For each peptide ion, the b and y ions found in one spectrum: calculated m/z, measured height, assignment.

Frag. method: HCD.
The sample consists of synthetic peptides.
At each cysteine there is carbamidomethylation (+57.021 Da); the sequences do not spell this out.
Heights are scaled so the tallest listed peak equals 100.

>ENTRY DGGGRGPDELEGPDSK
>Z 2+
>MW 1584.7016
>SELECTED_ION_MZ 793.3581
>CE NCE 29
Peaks
- 147.113 (I=14.18) "y1"
- 230.077 (I=0.74) "b3"
- 234.145 (I=81.49) "y2"
- 349.172 (I=3.40) "y3"
- 421.175 (I=1.57) "b9(2+)"
- 443.200 (I=11.36) "b5"
- 446.225 (I=23.23) "y4"
- 500.221 (I=3.34) "b6"
- 503.246 (I=74.17) "y5"
- 570.749 (I=1.11) "b12(2+)"
- 597.274 (I=9.15) "b7"
- 632.289 (I=16.64) "y6"
- 650.312 (I=1.04) "y12(2+)"
- 676.789 (I=1.47) "b14(2+)"
- 678.823 (I=1.18) "y13(2+)"
- 707.334 (I=3.88) "y14(2+)"
- 712.301 (I=49.15) "b8"
- 720.305 (I=0.93) "b15(2+)"
- 735.845 (I=100.00) "y15(2+)"
- 745.373 (I=9.80) "y7"
- 841.344 (I=33.72) "b9"
- 874.415 (I=17.97) "y8"
- 954.428 (I=24.48) "b10"
- 1083.470 (I=75.34) "b11"
- 1086.495 (I=5.79) "y10"
- 1140.492 (I=34.20) "b12"
- 1143.516 (I=10.61) "y11"
- 1237.544 (I=11.69) "b13"
- 1352.571 (I=59.77) "b14"
- 1439.603 (I=7.19) "b15"

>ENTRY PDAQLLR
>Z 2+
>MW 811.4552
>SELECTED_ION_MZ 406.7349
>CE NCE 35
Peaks
- 175.119 (I=25.59) "y1"
- 213.087 (I=25.71) "b2"
- 284.124 (I=9.77) "b3"
- 288.203 (I=10.05) "y2"
- 401.287 (I=13.88) "y3"
- 412.183 (I=3.72) "b4"
- 529.346 (I=12.34) "y4"
- 600.383 (I=68.60) "y5"
- 715.410 (I=100.00) "y6"

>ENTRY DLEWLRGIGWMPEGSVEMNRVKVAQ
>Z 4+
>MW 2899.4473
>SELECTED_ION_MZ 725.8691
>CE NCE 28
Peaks
- 147.076 (I=28.39) "y1"
- 218.114 (I=5.09) "y2"
- 229.118 (I=11.94) "b2"
- 358.161 (I=5.74) "b3"
- 515.268 (I=49.41) "y14(3+)"
- 558.948 (I=4.64) "y15(3+)"
- 613.819 (I=7.46) "b10(2+)"
- 659.351 (I=11.16) "y12(2+)"
- 679.340 (I=5.25) "b11(2+)"
- 723.872 (I=10.89) "y13(2+)"
- 772.398 (I=100.00) "y14(2+)"
- 786.412 (I=4.55) "y21(3+)"
- 837.919 (I=8.84) "y15(2+)"
- 848.439 (I=9.59) "y22(3+)"
- 870.447 (I=3.24) "b7"
- 891.453 (I=13.04) "y23(3+)"
- 959.469 (I=4.29) "y17(2+)"
- 983.531 (I=5.52) "b8"
- 1016.011 (I=3.61) "y18(2+)"
- 1040.552 (I=7.64) "b9"
- 1226.632 (I=8.58) "b10"
- 1357.672 (I=4.53) "b11"

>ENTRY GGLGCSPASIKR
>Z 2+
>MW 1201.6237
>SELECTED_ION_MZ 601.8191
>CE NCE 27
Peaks
- 175.119 (I=15.36) "y1"
- 228.134 (I=11.60) "b3"
- 285.156 (I=15.58) "b4"
- 303.214 (I=10.36) "y2"
- 336.214 (I=5.62) "y6(2+)"
- 379.730 (I=6.65) "y7(2+)"
- 416.298 (I=4.61) "y3"
- 445.186 (I=10.89) "b5"
- 459.745 (I=15.98) "y8(2+)"
- 488.256 (I=63.82) "y9(2+)"
- 503.330 (I=7.43) "y4"
- 532.218 (I=8.69) "b6"
- 544.798 (I=36.21) "y10(2+)"
- 573.308 (I=12.45) "y11(2+)"
- 574.367 (I=5.56) "y5"
- 671.420 (I=100.00) "y6"
- 700.308 (I=2.51) "b8"
- 758.452 (I=73.93) "y7"
- 918.483 (I=32.57) "y8"
- 975.504 (I=58.40) "y9"
- 1028.519 (I=1.36) "b11"

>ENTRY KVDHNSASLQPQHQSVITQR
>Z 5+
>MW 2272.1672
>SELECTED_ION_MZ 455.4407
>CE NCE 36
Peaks
- 175.119 (I=55.62) "y1"
- 297.653 (I=4.88) "b5(2+)"
- 303.178 (I=21.24) "y2"
- 341.169 (I=23.44) "b6(2+)"
- 376.688 (I=16.06) "b7(2+)"
- 404.225 (I=100.00) "y3"
- 420.204 (I=24.56) "b8(2+)"
- 476.746 (I=4.83) "b9(2+)"
- 480.257 (I=16.17) "b4"
- 517.309 (I=60.16) "y4"
- 681.331 (I=11.76) "b6"
- 703.410 (I=28.05) "y6"
- 752.369 (I=7.28) "b7"
- 831.468 (I=22.61) "y7"
- 839.401 (I=24.99) "b8"
- 952.485 (I=13.02) "b9"
- 968.527 (I=7.59) "y8"
- 1080.543 (I=3.41) "b10"

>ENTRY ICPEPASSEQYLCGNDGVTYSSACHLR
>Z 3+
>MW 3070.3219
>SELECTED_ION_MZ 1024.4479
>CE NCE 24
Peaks
- 175.119 (I=4.71) "y1"
- 274.122 (I=57.91) "b2"
- 288.203 (I=1.38) "y2"
- 425.262 (I=1.48) "y3"
- 497.232 (I=1.20) "y8(2+)"
- 500.217 (I=7.54) "b4"
- 547.756 (I=3.20) "y9(2+)"
- 585.293 (I=3.00) "y4"
- 597.290 (I=1.43) "y10(2+)"
- 625.801 (I=3.23) "y11(2+)"
- 656.330 (I=1.75) "y5"
- 683.314 (I=1.22) "y12(2+)"
- 743.362 (I=3.11) "y6"
- 830.394 (I=7.32) "y7"
- 848.862 (I=2.67) "y15(2+)"
- 905.404 (I=3.19) "y16(2+)"
- 986.936 (I=3.61) "y17(2+)"
- 993.457 (I=3.83) "y8"
- 1050.965 (I=1.26) "y18(2+)"
- 1094.505 (I=12.03) "y9"
- 1115.486 (I=1.93) "y19(2+)"
- 1159.002 (I=3.91) "y20(2+)"
- 1202.518 (I=5.41) "y21(2+)"
- 1250.595 (I=5.14) "y11"
- 1262.536 (I=2.06) "b11"
- 1286.563 (I=51.90) "y23(2+)"
- 1351.084 (I=2.10) "y24(2+)"
- 1365.622 (I=2.00) "y12"
- 1399.611 (I=100.00) "y25(2+)"
- 1535.651 (I=1.23) "b13"
- 1536.686 (I=2.52) "y14"
- 1696.717 (I=1.55) "y15"

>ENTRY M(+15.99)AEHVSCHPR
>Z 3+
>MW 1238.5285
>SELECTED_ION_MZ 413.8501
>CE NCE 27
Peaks
- 175.119 (I=13.55) "y1"
- 205.119 (I=15.23) "y3(2+)"
- 272.172 (I=100.00) "y2"
- 285.134 (I=13.95) "y4(2+)"
- 328.650 (I=30.05) "y5(2+)"
- 378.185 (I=31.76) "y6(2+)"
- 409.231 (I=36.57) "y3"
- 446.714 (I=89.84) "y7(2+)"
- 511.235 (I=26.00) "y8(2+)"
- 546.754 (I=53.71) "y9(2+)"
- 569.261 (I=26.34) "y4"
- 656.293 (I=77.88) "y5"
- 755.362 (I=33.25) "y6"

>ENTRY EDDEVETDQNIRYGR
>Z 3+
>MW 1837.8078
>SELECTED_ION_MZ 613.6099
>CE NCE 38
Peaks
- 175.119 (I=14.81) "y1"
- 232.140 (I=10.91) "y2"
- 245.077 (I=51.95) "b2"
- 332.698 (I=3.91) "y5(2+)"
- 360.104 (I=14.15) "b3"
- 389.720 (I=4.75) "y6(2+)"
- 395.204 (I=22.63) "y3"
- 453.749 (I=100.00) "y7(2+)"
- 489.146 (I=4.36) "b4"
- 511.262 (I=12.84) "y8(2+)"
- 561.786 (I=62.55) "y9(2+)"
- 626.307 (I=97.80) "y10(2+)"
- 664.389 (I=1.07) "y5"
- 675.842 (I=56.59) "y11(2+)"
- 740.363 (I=13.71) "y12(2+)"
- 797.876 (I=16.97) "y13(2+)"
- 855.390 (I=7.23) "y14(2+)"
- 906.490 (I=1.59) "y7"

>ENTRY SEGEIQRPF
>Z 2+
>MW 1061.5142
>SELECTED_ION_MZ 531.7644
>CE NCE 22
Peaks
- 166.086 (I=1.33) "y1"
- 217.082 (I=56.88) "b2"
- 263.139 (I=28.03) "y2"
- 274.103 (I=9.61) "b3"
- 330.695 (I=3.03) "y5(2+)"
- 400.698 (I=3.39) "b7(2+)"
- 403.146 (I=25.71) "b4"
- 419.240 (I=26.68) "y3"
- 423.727 (I=11.09) "y7(2+)"
- 449.225 (I=2.09) "b8(2+)"
- 488.248 (I=9.59) "y8(2+)"
- 516.230 (I=13.60) "b5"
- 547.299 (I=48.68) "y4"
- 644.289 (I=6.89) "b6"
- 660.383 (I=45.29) "y5"
- 789.425 (I=9.10) "y6"
- 800.390 (I=28.22) "b7"
- 846.447 (I=100.00) "y7"
- 975.489 (I=0.69) "y8"

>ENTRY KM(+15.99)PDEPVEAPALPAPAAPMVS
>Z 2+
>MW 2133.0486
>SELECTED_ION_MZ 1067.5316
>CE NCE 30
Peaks
- 205.118 (I=7.04) "y2"
- 276.138 (I=4.27) "b2"
- 336.159 (I=5.72) "y3"
- 433.212 (I=100.00) "y4"
- 488.217 (I=4.32) "b4"
- 504.249 (I=21.68) "y5"
- 555.760 (I=2.99) "b10(2+)"
- 591.279 (I=5.46) "b11(2+)"
- 617.260 (I=8.24) "b5"
- 647.821 (I=8.23) "b12(2+)"
- 672.339 (I=52.49) "y7"
- 696.347 (I=6.05) "b13(2+)"
- 731.866 (I=12.44) "b14(2+)"
- 780.392 (I=3.33) "b15(2+)"
- 813.381 (I=6.52) "b7"
- 815.911 (I=9.92) "b16(2+)"
- 840.428 (I=44.53) "y9"
- 851.429 (I=14.82) "b17(2+)"
- 899.956 (I=3.08) "b18(2+)"
- 942.424 (I=14.65) "b8"
- 953.512 (I=6.35) "y10"
- 1013.461 (I=38.01) "b9"
- 1015.010 (I=4.23) "b20(2+)"
- 1121.602 (I=13.89) "y12"
- 1181.551 (I=12.71) "b11"
- 1192.639 (I=4.24) "y13"
- 1294.635 (I=48.88) "b12"
- 1462.725 (I=15.75) "b14"

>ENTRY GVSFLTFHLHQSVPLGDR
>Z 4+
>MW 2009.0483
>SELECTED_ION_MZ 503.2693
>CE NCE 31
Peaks
- 157.097 (I=21.20) "b2"
- 175.119 (I=14.05) "y1"
- 244.129 (I=4.01) "b3"
- 279.156 (I=31.57) "y5(2+)"
- 347.167 (I=17.97) "y3"
- 460.251 (I=12.54) "y4"
- 469.249 (I=0.93) "y12(3+)"
- 504.282 (I=1.45) "b5"
- 504.765 (I=5.09) "y9(2+)"
- 540.627 (I=4.05) "y14(3+)"
- 557.304 (I=100.00) "y5"
- 561.307 (I=3.47) "y10(2+)"
- 612.653 (I=2.86) "b17(3+)"
- 618.660 (I=5.09) "y16(3+)"
- 629.836 (I=10.46) "y11(2+)"
- 634.333 (I=1.05) "b11(2+)"
- 656.373 (I=5.34) "y6"
- 677.849 (I=3.30) "b12(2+)"
- 703.370 (I=12.89) "y12(2+)"
- 743.405 (I=12.29) "y7"
- 753.894 (I=30.76) "y13(2+)"
- 810.436 (I=36.57) "y14(2+)"
- 871.463 (I=7.95) "y8"
- 1008.522 (I=10.47) "y9"
- 1121.606 (I=3.74) "y10"

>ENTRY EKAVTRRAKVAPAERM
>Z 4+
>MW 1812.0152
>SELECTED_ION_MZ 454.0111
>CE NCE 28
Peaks
- 150.058 (I=0.91) "y1"
- 302.150 (I=100.00) "y5(2+)"
- 306.159 (I=4.02) "y2"
- 337.668 (I=4.68) "y6(2+)"
- 404.251 (I=7.65) "b11(3+)"
- 421.254 (I=15.91) "b7(2+)"
- 428.250 (I=1.50) "b4"
- 435.202 (I=26.46) "y3"
- 436.602 (I=3.85) "b12(3+)"
- 460.281 (I=2.25) "b13(3+)"
- 495.621 (I=4.26) "y13(3+)"
- 506.239 (I=44.68) "y4"
- 519.300 (I=52.44) "y14(3+)"
- 520.820 (I=2.85) "b9(2+)"
- 555.329 (I=5.07) "b15(3+)"
- 561.998 (I=12.52) "y15(3+)"
- 570.354 (I=3.99) "b10(2+)"
- 603.292 (I=55.71) "y5"
- 605.873 (I=29.10) "b11(2+)"
- 674.329 (I=2.64) "y6"